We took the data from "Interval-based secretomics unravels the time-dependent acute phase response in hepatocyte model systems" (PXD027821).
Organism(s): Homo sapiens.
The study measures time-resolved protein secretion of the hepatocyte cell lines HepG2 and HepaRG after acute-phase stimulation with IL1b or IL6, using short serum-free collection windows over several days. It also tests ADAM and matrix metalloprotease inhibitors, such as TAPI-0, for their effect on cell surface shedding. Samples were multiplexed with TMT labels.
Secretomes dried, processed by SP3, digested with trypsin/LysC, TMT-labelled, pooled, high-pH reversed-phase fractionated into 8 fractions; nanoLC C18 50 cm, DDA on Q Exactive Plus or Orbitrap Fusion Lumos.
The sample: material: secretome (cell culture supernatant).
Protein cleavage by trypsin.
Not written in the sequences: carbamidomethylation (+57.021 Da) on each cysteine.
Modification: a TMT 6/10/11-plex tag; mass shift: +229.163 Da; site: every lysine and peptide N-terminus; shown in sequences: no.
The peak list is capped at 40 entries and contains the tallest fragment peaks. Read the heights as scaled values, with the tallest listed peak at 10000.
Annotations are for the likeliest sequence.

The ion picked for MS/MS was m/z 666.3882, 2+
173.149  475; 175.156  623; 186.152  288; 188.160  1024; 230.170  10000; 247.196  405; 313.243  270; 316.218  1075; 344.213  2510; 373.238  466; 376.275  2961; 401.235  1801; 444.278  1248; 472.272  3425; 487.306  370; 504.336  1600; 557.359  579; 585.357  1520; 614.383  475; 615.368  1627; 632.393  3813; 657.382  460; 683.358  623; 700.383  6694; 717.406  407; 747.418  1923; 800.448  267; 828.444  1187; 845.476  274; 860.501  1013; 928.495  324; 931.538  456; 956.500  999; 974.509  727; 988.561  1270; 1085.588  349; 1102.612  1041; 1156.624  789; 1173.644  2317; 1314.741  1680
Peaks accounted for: [(376.275, "y1+"), (504.336, "y2+"), (632.393, "y3+"), (747.418, "y4+"), (860.501, "y5+"), (931.538, "y6+"), (988.561, "y7+"), (344.213, "b1+"), (401.235, "b2+"), (472.272, "b3+"), (585.357, "b4+"), (700.383, "b5+"), (828.444, "b6+"), (956.500, "b7+"), (487.306, "y2-NH3+"), (614.383, "y3-H2O+"), (615.368, "y3-NH3+"), (683.358, "b5-NH3+"), (316.218, "a1+"), (373.238, "a2+"), (444.278, "a3+"), (557.359, "a4+"), (800.448, "a6+"), (657.382, "parent-H2O++"), (230.170, "tag ion")]
Proposed peptide: NGALDQQK
Match confidence: firm
Alternative assignments: -
Molecular formula: C51[13C]8H100N14[15N]2O18; Mass error: +0.6 ppm; Intensity explained: 81%; Cleavages seen: 7 of 7; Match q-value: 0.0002; From protein: Nucleoprotein TPR (TPR, P12270); Residues: 1585-1592; Neutral mass: 1330.762 Da; Order not fixed by the main ion series: none